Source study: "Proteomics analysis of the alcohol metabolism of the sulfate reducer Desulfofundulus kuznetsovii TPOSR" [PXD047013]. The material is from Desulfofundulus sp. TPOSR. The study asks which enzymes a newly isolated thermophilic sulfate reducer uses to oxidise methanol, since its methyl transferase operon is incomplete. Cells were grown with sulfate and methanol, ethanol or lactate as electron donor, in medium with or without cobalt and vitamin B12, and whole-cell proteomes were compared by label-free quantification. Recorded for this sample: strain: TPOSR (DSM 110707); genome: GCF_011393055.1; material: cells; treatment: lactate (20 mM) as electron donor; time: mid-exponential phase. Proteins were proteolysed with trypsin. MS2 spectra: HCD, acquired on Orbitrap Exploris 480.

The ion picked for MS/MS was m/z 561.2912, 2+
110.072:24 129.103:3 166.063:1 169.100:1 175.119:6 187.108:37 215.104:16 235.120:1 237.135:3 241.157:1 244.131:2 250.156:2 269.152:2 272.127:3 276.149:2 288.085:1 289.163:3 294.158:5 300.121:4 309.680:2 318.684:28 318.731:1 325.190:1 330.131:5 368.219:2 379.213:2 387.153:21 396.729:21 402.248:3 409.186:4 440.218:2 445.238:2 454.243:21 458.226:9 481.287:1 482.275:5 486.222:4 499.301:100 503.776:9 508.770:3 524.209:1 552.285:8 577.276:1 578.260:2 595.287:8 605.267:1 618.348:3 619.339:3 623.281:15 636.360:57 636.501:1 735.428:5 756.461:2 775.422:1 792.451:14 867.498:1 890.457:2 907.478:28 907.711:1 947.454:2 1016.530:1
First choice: DVDGVHPINR
ID confidence: confident, 99%
Mods: none | Calculated mass: 1120.5625 Da | Precursor error: +4.7 ppm | Intensity explained: 92% | Bond coverage: 9 of 9 | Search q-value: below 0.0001 | Precursor neutral mass: 1120.568 Da | Order taken from the database: none
Peak labels: y4 at 499.301, y5 at 636.360, a2 at 187.108, y8 at 907.478, y5^2+ at 318.684, imm H at 110.072, b4 at 387.153, y8^2+ at 454.243, y7^2+ at 396.729, b2 at 215.104, b6 at 623.281, y7 at 792.451, y9^2+ at 503.776, a5 at 458.226, a6 at 595.287, p-H2O^2+ at 552.285, y1 at 175.119, y6 at 735.428, y4-NH3 at 482.275, b3 at 330.131, internal-GVH at 294.158, b5 at 486.222, internal-DGVH at 409.186, y5-NH3 at 619.339, internal-VDG at 272.127, internal-VH at 237.135, y2 at 289.163, y3 at 402.248, y8-NH3 at 890.457, y6^2+ at 368.219, y8-H2O^2+ at 445.238, b9 at 947.454, y7-NH3 at 775.422, internal-HP at 235.120, b6-H2O at 605.267, internal-PIN at 325.190, y4-H2O at 481.287